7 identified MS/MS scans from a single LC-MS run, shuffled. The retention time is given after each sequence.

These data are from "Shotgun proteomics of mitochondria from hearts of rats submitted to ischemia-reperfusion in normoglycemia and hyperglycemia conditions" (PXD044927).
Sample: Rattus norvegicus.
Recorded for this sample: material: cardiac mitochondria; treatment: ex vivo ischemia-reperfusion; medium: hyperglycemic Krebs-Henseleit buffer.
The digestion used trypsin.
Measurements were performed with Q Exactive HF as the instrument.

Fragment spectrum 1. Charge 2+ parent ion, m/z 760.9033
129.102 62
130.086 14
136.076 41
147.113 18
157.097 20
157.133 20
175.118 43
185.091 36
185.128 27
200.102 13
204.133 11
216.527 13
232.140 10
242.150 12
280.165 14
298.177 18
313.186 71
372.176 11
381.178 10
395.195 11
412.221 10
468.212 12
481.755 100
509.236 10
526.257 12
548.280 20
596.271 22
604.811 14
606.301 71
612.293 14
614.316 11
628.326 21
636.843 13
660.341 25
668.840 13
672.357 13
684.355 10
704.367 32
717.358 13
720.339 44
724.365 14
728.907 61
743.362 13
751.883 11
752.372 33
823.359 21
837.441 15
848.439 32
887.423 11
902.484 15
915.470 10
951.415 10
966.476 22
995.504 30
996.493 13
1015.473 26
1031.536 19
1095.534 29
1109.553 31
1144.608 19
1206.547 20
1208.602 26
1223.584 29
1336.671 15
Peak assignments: 147.113 = y1+, 381.178 = y3+, 468.212 = y4+, 596.271 = y5+, 724.365 = y6+, 837.441 = y7+, 1095.534 = y9+, 1208.602 = y10+, 604.811 = y10++, 1336.671 = y11+, 668.840 = y11++, 704.367 = y12++, 185.128 = b2+, 313.186 = b3+, 684.355 = b6+, 129.102 = y1-H2O+, 130.086 = y1-NH3+, 1031.536 = y9-CH4SO+, 636.843 = y11-CH4SO++, 672.357 = y12-CH4SO++, 157.133 = a2+, 728.907 = prec-CH4SO++, 372.176 = int LEE
Candidates, best first: {"IAQLEEIKQSSM[Oxidation]K": 0.99}
Recorded at 26.9 min

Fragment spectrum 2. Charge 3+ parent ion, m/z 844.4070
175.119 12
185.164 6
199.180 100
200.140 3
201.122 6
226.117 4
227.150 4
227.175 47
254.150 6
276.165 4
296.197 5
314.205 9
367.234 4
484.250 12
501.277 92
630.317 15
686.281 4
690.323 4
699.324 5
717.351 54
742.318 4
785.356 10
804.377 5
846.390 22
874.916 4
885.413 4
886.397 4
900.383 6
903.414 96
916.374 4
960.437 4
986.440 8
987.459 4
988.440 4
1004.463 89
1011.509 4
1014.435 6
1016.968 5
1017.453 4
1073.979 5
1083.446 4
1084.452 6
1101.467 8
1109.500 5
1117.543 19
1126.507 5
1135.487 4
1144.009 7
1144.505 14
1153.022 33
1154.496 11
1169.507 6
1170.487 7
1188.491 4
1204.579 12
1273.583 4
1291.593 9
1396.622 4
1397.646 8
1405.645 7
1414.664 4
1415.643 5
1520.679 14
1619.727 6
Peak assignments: 175.119 = y1+, 276.165 = y2+, 501.277 = y4+, 630.317 = y5+, 717.351 = y6+, 846.390 = y7+, 903.414 = y8+, 1004.463 = y9+, 1117.543 = y10+, 1204.579 = y11+, 1291.593 = y12+, 1405.645 = y13+, 1520.679 = y14+, 1619.727 = y15+, 988.440 = y17++, 1016.968 = y18++, 1073.979 = y19++, 1109.500 = y20++, 1153.022 = y21++, 227.175 = b2+, 314.205 = b3+, 1414.664 = b13+, 484.250 = y4-NH3+, 885.413 = y8-H2O+, 886.397 = y8-NH3+, 986.440 = y9-H2O+, 1273.583 = y12-H2O+, 1144.009 = y21-H2O++, 1144.505 = y21-NH3++, 296.197 = b3-H2O+, 367.234 = b4-H2O+, 1397.646 = b13-NH3+, 699.324 = b13-NH3++, 199.180 = a2+, 201.122 = int IS, 226.117 = int PQ
Candidates, best first: {"IISANGC[Nethylmaleimide]KVDNSSLTGESEPQTR": 0.99}
Recorded at 43.8 min

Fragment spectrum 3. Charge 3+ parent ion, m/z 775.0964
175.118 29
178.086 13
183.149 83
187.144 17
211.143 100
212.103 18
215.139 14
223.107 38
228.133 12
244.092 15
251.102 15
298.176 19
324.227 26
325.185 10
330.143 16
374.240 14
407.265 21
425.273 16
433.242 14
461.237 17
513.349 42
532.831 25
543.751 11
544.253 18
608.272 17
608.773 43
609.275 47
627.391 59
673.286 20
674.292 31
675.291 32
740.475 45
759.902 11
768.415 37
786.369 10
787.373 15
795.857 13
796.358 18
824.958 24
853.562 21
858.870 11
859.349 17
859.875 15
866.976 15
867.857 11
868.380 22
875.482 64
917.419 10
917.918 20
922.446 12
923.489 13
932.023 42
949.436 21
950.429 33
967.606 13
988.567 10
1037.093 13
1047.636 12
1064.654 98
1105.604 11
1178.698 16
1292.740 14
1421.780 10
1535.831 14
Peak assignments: 175.118 = y1+, 513.349 = y4+, 627.391 = y5+, 740.475 = y6+, 853.562 = y7+, 967.606 = y8+, 1064.654 = y9+, 532.831 = y9++, 1178.698 = y10+, 1292.740 = y11+, 1421.780 = y12+, 1535.831 = y13+, 768.415 = y13++, 824.958 = y14++, 875.482 = y15++, 932.023 = y16++, 988.567 = y17++, 1037.093 = y18++, 251.102 = b2+, 461.237 = b4+, 1047.636 = y9-NH3+, 759.902 = y13-NH3++, 866.976 = y15-NH3++, 330.143 = b3-H2O+, 223.107 = a2+, 433.242 = a4+, 183.149 = int PL-CO, 187.144 = int IT-CO, 211.143 = int PL, 212.103 = int NP, 215.139 = int IT, 228.133 = int IN, 244.092 = int NE, 298.176 = int SPL, 324.227 = int PLI, 325.185 = int PNL, 425.273 = int PLIT
Candidates, best first: {"YSPLITINENNPNLINPIKR": 0.99}
Recorded at 66.4 min

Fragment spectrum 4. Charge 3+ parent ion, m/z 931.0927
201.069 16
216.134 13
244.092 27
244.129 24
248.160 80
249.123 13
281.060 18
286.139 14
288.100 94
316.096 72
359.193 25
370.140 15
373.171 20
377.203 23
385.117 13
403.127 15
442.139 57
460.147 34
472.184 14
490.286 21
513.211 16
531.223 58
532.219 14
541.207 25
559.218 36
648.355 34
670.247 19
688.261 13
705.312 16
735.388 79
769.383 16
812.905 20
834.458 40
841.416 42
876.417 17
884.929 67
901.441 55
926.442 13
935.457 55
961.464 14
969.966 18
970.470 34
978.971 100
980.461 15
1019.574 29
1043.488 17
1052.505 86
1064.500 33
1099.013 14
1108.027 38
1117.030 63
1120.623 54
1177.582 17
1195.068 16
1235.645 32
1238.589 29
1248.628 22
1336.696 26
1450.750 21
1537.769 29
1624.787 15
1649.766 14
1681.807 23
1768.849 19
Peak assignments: 248.160 = y2+, 377.203 = y3+, 490.286 = y4+, 648.355 = y6+, 735.388 = y7+, 834.458 = y8+, 1019.574 = y10+, 1120.623 = y11+, 1235.645 = y12+, 1336.696 = y13+, 1450.750 = y14+, 1537.769 = y15+, 769.383 = y15++, 1624.787 = y16+, 812.905 = y16++, 1681.807 = y17+, 841.416 = y17++, 1768.849 = y18+, 884.929 = y18++, 935.457 = y19++, 978.971 = y20++, 1052.505 = y21++, 1117.030 = y22++, 1195.068 = y24++, 1238.589 = y25++, 316.096 = b2+, 403.127 = b3+, 460.147 = b4+, 559.218 = b5+, 688.261 = b6+, 359.193 = y3-H2O+, 876.417 = y18-NH3++, 926.442 = y19-H2O++, 969.966 = y20-H2O++, 1043.488 = y21-H2O++, 1108.027 = y22-H2O++, 385.117 = b3-H2O+, 442.139 = b4-H2O+, 541.207 = b5-H2O+, 670.247 = b6-H2O+, 288.100 = a2+, 531.223 = a5+, 244.129 = int SGV, 286.139 = int GVE, 373.171 = int SGVE, 472.184 = int C[Nethylmaleimide]SGV, 970.470 = y20-H2O++ iso1
Candidates, best first: {"SC[Nethylmaleimide]SGVEFSTSGSSNTDTGKVSGTLETK": 0.99}
Recorded at 46.0 min

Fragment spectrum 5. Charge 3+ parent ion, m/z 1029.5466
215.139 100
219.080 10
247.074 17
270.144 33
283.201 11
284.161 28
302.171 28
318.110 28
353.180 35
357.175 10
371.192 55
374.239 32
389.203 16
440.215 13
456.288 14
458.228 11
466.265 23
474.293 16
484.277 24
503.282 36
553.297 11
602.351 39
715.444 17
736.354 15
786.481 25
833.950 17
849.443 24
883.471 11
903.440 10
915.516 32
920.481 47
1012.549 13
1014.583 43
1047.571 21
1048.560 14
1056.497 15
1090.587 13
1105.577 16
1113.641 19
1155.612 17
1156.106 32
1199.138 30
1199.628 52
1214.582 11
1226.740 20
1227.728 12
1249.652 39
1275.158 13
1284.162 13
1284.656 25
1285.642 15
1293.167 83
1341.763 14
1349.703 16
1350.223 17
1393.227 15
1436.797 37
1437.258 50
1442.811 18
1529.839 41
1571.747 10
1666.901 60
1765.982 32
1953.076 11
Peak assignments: 374.239 = y3+, 503.282 = y4+, 602.351 = y5+, 915.516 = y8+, 1014.583 = y9+, 1113.641 = y10+, 1226.740 = y11+, 1341.763 = y12+, 1442.811 = y13+, 1529.839 = y14+, 1666.901 = y15+, 833.950 = y15++, 1765.982 = y16+, 1047.571 = y20++, 1155.612 = y22++, 1199.138 = y23++, 1249.652 = y24++, 1293.167 = y25++, 1349.703 = y26++, 1393.227 = y27++, 215.139 = b2+, 302.171 = b3+, 389.203 = b4+, 1284.162 = y25-H2O++, 1284.656 = y25-NH3++, 284.161 = b3-H2O+, 371.192 = b4-H2O+, 484.277 = b5-H2O+, 357.175 = int ENL, 1156.106 = y22++ iso1
Candidates, best first: {"TLSSLSTSTDAASVVHSTDLVVEAIVENLK": 0.99}
Recorded at 89.3 min

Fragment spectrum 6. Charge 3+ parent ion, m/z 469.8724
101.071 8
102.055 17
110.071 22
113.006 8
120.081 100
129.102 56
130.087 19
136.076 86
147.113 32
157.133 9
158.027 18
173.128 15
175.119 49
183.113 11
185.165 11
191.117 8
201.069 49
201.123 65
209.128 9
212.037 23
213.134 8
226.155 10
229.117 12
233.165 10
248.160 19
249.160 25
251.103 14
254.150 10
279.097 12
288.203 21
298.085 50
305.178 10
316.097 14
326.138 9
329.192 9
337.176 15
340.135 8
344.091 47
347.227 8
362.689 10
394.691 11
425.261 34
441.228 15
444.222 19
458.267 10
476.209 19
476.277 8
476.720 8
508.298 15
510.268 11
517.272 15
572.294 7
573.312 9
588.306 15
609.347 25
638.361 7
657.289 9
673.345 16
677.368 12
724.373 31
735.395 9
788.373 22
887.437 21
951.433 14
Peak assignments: 175.119 = y1+, 288.203 = y2+, 425.261 = y3+, 213.134 = y3++, 572.294 = y4+, 673.345 = y5+, 337.176 = y5++, 788.373 = y6+, 394.691 = y6++, 951.433 = y7+, 344.091 = b2+, 508.298 = y4-CH4SO+, 609.347 = y5-CH4SO+, 305.178 = y5-CH4SO++, 724.373 = y6-CH4SO+, 362.689 = y6-CH4SO++, 887.437 = y7-CH4SO+, 201.069 = a1+, 316.097 = a2+, 110.071 = immonium H, 136.076 = immonium Y
Candidates, best first: {"C[Nethylmaleimide]DIYDTM[Oxidation]HLR": 0.99}
Recorded at 42.0 min

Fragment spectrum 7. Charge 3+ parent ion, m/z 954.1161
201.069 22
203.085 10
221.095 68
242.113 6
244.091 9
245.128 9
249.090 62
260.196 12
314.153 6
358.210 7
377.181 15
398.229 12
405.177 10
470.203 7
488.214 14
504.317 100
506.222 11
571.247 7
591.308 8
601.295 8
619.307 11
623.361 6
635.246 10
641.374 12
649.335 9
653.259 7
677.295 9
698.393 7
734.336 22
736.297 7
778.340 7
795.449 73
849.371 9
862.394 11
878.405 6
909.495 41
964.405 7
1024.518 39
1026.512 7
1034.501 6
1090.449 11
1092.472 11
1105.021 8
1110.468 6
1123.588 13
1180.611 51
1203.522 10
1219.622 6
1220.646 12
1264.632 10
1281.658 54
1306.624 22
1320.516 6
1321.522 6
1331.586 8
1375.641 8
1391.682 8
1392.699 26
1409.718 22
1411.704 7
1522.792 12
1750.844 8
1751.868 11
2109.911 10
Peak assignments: 260.196 = y2+, 504.317 = y4+, 641.374 = y5+, 698.393 = y6+, 795.449 = y7+, 398.229 = y7++, 909.495 = y8+, 1024.518 = y9+, 1123.588 = y10+, 1180.611 = y11+, 1281.658 = y12+, 1409.718 = y13+, 1522.792 = y14+, 1750.844 = y15+, 1306.624 = y23++, 249.090 = b2+, 653.259 = b6+, 1110.468 = b10+, 1264.632 = y12-NH3+, 1392.699 = y13-NH3+, 635.246 = b6-H2O+, 736.297 = b7-H2O+, 849.371 = b8-H2O+, 964.405 = b9-H2O+, 1092.472 = b10-H2O+, 1320.516 = b11-H2O+, 221.095 = a2+, 242.113 = int PSG, 244.091 = int DQ, 245.128 = int PF, 358.210 = int PFI, 405.177 = int PSGY, 470.203 = int QC[Nethylmaleimide]I, 506.222 = int PSGYT, 619.307 = int PSGYTL, 1321.522 = b11-H2O+ iso1
Candidates, best first: {"M[Oxidation]TPSGYTLDQC[Nethylmaleimide]IQTGVDNPGHPFIK": 0.99}
Recorded at 70.7 min